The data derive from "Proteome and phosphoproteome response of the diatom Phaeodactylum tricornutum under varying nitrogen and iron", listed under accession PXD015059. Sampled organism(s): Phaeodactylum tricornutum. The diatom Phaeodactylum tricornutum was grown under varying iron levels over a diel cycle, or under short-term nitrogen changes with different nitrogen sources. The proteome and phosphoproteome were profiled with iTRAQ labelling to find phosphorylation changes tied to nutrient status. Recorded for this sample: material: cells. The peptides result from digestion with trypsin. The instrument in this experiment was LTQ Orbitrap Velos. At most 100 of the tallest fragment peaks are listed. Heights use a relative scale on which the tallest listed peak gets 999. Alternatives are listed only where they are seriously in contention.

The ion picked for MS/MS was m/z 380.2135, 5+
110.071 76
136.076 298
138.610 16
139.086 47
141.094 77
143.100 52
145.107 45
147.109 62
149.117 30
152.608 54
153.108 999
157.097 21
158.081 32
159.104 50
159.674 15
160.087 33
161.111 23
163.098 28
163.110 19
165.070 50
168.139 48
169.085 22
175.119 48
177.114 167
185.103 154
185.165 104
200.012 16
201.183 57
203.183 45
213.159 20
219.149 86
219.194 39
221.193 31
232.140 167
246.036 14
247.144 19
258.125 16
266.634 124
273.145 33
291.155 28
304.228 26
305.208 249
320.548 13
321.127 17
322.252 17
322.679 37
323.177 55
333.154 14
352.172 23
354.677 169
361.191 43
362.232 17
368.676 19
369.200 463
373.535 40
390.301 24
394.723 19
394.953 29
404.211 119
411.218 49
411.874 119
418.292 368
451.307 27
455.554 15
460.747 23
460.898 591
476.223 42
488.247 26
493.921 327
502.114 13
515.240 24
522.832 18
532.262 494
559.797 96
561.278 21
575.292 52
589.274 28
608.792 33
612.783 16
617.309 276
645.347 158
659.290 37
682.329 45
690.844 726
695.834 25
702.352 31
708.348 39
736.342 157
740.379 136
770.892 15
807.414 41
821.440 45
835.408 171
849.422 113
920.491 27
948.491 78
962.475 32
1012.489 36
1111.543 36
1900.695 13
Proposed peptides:
1. (+304.21)-IVFDRGPYLYHGR: confident, 99%
Chemical formula: C82[13C]7H133N24[15N]O21 | Explained intensity: 55% | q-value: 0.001 | Taxon: Phaeodactylum tricornutum | Observed mass: 1896.031 Da | Order taken from the database: G6-Y8
Labelled peaks:
110.071 imm H
136.076 imm Y
175.119 y1
185.103 y3(2+)
219.149 VF-28 internal
232.140 y2
247.144 VF internal
258.125 y4-17(2+)
266.634 y4(2+)
323.177 y5(2+)
352.172 y3-17
369.200 y3
373.535 y9(3+)
390.301 a1
411.874 y10(3+)
418.292 b1
460.898 y11(3+)
476.223 FDRG internal
493.921 y12(3+)
515.240 y4-17
532.262 y4
559.797 y9(2+)
608.792 y10-17(2+)
617.309 y10(2+)
645.347 y5
682.329 y11-17(2+)
690.844 y11(2+)
740.379 y12(2+)
962.475 y8